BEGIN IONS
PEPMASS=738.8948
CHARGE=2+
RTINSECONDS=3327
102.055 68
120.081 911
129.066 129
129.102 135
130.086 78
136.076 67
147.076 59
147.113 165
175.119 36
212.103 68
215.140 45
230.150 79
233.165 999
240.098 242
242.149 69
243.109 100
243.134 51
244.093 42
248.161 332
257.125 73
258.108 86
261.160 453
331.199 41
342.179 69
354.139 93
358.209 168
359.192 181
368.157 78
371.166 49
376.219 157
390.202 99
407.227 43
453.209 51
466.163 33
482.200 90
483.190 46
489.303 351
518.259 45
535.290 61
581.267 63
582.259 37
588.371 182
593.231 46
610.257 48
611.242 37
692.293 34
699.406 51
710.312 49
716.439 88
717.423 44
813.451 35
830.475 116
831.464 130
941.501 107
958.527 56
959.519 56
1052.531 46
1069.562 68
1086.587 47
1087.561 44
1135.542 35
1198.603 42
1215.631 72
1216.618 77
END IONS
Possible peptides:
1) FLEQQNQVLQTK picked at isotope +1 (90%)
PTMs: none
Formula: C65H106N18O21
Theoretical neutral mass: 1474.7780 Da
Matched intensity: 78%
Neutral mass: 1475.775 Da (M+1 peak)
Order taken from the database: F1-L2, N6-Q7
Interpreted peaks: Imm-E = 102.055; Imm-F = 120.081; y1-H2O = 129.102; y1-NH3 = 130.086; y1 = 147.113; internal LE-CO = 215.140; y2-H2O = 230.150; a2 = 233.165; internal EQ-H2O = 240.098; internal LQ = 242.149; internal QN = 243.109; internal LE = 243.134; y2 = 248.161; internal QQ = 257.125; internal EQ = 258.108; b2 = 261.160; internal NQV = 342.179; y3-H2O = 358.209; y3-NH3 = 359.192; internal QQN = 371.166; y3 = 376.219; b3 = 390.202; y7-NH3++ = 407.227; y4 = 489.303; b4 = 518.259; y9-NH3++ = 535.290; y5 = 588.371; y6-NH3 = 699.406; y7-NH3 = 813.451; y7 = 830.475; y8-NH3 = 941.501; y8 = 958.527; y9-NH3 = 1069.562; y9 = 1086.587; y10-NH3 = 1198.603; y10 = 1215.631

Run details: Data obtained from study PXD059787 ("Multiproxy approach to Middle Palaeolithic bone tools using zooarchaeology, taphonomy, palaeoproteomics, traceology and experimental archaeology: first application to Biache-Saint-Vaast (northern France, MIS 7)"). 10 mg bone powder drilled with a diamond-tipped drill, digested in 96-well plates, C18 plate peptide cleanup; analysed by MALDI-FTICR (solarix XR 9.4 T) and nanoLC Orbitrap Q Exactive Plus. enzyme=trypsin. Precursors were fragmented using HCD.